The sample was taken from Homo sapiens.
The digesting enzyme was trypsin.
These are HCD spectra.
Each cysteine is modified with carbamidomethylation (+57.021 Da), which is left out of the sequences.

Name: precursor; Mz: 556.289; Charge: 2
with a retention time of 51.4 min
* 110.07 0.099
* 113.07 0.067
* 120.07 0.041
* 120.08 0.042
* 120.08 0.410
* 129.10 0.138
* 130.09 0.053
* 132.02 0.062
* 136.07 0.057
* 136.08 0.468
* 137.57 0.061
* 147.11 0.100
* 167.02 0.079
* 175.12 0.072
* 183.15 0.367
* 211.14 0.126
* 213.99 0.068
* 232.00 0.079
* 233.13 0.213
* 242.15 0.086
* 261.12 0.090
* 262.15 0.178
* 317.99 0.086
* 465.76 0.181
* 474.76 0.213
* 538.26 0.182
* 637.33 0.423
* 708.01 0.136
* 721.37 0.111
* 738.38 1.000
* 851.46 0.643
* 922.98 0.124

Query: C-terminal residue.
The residue is arginine (R).

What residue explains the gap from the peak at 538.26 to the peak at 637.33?
Spacing 99.07 -> valine (V), residue mass 99.07.

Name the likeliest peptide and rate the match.
YPLTVFESR
ID confidence: 0.99

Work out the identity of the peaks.
738.38 (y6); 851.46 (y7); 136.08 (imm. Y); 637.33 (y5); 120.08 (imm. F); 183.15 (PL-CO internal); 474.76 (y8++); 233.13 (a2); 538.26 (y4); 465.76 (y8-H2O++); 262.15 (y2); 211.14 (PL internal); 261.12 (b2); 175.12 (y1)

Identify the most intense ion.
You are looking at y6 at m/z 738.38, which corresponds to the last 6 residues (TVFESR), charge 1+.